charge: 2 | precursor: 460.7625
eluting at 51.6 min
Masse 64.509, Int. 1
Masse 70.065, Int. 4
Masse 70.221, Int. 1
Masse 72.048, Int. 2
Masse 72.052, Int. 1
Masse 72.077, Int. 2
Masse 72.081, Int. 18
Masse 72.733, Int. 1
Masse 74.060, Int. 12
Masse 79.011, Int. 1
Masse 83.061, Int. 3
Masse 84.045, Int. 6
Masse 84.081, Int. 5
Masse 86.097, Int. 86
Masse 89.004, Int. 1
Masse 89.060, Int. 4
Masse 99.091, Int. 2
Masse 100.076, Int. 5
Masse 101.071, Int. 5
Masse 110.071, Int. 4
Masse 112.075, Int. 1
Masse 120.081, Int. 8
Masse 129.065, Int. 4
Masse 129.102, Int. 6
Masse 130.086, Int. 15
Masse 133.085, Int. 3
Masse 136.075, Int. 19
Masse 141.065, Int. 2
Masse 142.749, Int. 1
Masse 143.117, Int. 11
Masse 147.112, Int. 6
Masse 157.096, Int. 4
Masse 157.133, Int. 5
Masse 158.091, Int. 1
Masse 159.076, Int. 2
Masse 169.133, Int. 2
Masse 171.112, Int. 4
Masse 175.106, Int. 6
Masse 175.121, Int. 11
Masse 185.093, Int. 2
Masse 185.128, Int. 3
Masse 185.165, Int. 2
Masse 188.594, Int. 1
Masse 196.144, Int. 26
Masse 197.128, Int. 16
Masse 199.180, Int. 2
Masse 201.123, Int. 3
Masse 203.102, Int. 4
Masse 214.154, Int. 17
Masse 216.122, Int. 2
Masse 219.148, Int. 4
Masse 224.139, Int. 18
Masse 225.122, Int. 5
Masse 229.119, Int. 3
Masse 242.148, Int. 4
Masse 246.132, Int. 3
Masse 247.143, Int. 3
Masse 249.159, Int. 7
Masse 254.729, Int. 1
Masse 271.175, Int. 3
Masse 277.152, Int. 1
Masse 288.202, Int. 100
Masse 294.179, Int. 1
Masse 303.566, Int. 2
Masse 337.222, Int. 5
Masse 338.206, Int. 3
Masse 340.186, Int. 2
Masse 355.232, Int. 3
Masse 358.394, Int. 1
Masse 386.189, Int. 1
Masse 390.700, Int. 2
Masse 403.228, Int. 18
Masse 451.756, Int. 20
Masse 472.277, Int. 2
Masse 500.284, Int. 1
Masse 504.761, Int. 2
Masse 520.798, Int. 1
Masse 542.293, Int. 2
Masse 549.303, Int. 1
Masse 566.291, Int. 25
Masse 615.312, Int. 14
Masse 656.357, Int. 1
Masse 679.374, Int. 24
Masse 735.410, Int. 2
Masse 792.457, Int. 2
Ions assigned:
  288.202 y2
  403.228 y3
  566.291 y4
  679.374 y5
  792.457 y6
  242.148 b2
  355.232 b3
  158.091 y1-NH3
  271.175 y2-NH3
  224.139 b2-H2O
  225.122 b2-NH3
  337.222 b3-H2O
  338.206 b3-NH3
  500.284 b4-H2O
  615.312 b5-H2O
  101.071 a1
  214.154 a2
  451.756 parent-H2O²⁺
  201.123 internal DL-CO
  229.119 internal DL
  249.159 internal LY-CO
  277.152 internal LY
  84.045 Q-NH3 immonium
  86.097 L/I immonium
  136.075 Y immonium
Proposed sequence: QLLYDLR, 0.95
PTMs: none; Calculated mass: 919.5127 Da; Error: -2.5 ppm; Share of listed intensity explained: 61%; Bond coverage: 5 of 6; Neutral mass: 919.510 Da; Residues whose order the peaks leave open: L6-R7

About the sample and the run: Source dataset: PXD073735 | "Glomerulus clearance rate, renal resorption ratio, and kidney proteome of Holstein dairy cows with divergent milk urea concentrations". Source species: Bos taurus. Sample conditions: strain: German Holstein; material: kidney cortex and medulla; medium: total mixed ration, 15% crude protein. Protein digestion was performed with trypsin. The mass spectrometer used for acquisition was Q Exactive HF.